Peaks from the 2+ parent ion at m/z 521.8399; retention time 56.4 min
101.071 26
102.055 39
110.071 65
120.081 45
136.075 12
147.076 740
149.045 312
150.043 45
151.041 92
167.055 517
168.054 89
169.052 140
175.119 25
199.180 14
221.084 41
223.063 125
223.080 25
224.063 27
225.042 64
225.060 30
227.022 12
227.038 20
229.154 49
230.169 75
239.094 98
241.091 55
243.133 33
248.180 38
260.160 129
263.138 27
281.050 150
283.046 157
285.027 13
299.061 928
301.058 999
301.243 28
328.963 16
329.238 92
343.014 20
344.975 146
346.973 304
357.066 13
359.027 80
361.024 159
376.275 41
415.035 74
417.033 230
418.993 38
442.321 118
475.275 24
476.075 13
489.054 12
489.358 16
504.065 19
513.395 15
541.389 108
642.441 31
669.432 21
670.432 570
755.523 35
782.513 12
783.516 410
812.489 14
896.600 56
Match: (+229.16)-VIVELLQ
Conf.: 75%
Lower-ranked matches: (+229.16)-VLVELIQ - 20%
These differ only by I and L, which have the same mass.
Measured neutral mass: 1041.665 Da
Explained peaks (first sequence): y1 147.076; b4 670.432; b5 783.516; y2 260.160; b2 442.321; b3 541.389; b1 329.238; intact tag 230.169; b6 896.600; immonium E 102.055; a5 755.523; y2-NH3 243.133; a4 642.441; a1 301.243; immonium Q 101.071; a3 513.395

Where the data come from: The sample was sourced from Oceanidesulfovibrio marinus. The proteins had been digested by trypsin. Spectra were acquired by HCD fragmentation; the instrument was Q Exactive Plus.